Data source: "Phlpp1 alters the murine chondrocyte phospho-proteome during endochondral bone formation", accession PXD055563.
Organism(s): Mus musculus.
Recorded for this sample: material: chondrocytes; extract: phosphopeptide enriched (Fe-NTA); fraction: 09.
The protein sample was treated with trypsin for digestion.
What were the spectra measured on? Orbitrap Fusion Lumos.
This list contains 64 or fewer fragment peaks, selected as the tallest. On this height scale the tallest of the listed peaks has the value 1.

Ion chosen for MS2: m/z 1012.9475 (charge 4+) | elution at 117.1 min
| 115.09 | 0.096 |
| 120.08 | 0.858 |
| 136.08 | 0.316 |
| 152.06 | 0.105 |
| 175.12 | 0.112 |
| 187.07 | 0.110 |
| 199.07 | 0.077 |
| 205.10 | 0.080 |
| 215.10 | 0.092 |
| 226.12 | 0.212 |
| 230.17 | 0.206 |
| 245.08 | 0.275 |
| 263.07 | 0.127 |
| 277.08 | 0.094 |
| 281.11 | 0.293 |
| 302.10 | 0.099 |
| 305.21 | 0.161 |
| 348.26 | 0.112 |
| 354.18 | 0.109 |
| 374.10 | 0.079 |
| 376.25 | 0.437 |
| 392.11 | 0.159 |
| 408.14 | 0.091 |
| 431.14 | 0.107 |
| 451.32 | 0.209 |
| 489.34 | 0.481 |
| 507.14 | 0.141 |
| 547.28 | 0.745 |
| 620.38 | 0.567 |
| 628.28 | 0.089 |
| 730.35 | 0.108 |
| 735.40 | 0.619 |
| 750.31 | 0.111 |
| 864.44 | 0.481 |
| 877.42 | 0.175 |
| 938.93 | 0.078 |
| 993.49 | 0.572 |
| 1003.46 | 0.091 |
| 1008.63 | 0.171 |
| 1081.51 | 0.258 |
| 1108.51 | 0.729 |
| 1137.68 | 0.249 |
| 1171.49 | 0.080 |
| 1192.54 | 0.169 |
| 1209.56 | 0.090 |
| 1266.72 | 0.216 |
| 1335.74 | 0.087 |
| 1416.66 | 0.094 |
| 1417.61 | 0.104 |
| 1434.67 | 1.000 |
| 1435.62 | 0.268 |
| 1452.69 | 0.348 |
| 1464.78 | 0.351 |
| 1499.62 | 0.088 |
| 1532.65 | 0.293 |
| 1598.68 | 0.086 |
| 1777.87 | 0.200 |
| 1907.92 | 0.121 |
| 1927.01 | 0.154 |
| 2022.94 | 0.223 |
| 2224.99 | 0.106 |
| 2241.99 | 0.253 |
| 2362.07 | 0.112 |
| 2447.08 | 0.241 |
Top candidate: [+304.2071]-ALMDEEDM[+15.9949]EDVVDADEYLIPQQGFFNS[+79.9663]PSTSR (firm, 99%)
Modifications: a TMTpro tag on the N-terminus, oxidation on M8 and phosphorylation on S27
Monoisotopic mass: 4047.7604 Da
Error: +0.1 ppm
Intensity explained: 69%
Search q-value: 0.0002
From protein: Epidermal growth factor receptor (Egfr, Q01279)
Protein positions: 1002-1033
Protein's organism: Mus musculus
Order not fixed by the main ion series: M8-D10, V12-I19, P20-S27, P28-S31
Ions assigned:
175.12  y1
547.28  y5
1532.65  y13
376.25  b1
489.34  b2
620.38  b3
735.40  b4
864.44  b5
993.49  b6
1108.51  b7
1499.62  b10
1598.68  b11
730.35  y7-H3PO4
877.42  y8-H3PO4
1081.51  y10-H3PO4
1209.56  y11-H3PO4
1434.67  y13-H3PO4
1435.62  b10-CH4SO
348.26  a1
187.07  int(DA)
205.10  int(GF)
215.10  int(DV)
226.12  int(PQ)
245.08  int(DE)
263.07  int(DM[+15.9949])
277.08  int(M[+15.9949]E)
302.10  int(DAD)
354.18  int(PQQ)
374.10  int(EDM[+15.9949]-H2O)
392.11  int(EDM[+15.9949])
408.14  int(DEY)
431.14  int(DADE)
507.14  int(DM[+15.9949]ED)
120.08  F immonium
136.08  Y immonium
305.21  cleaved tag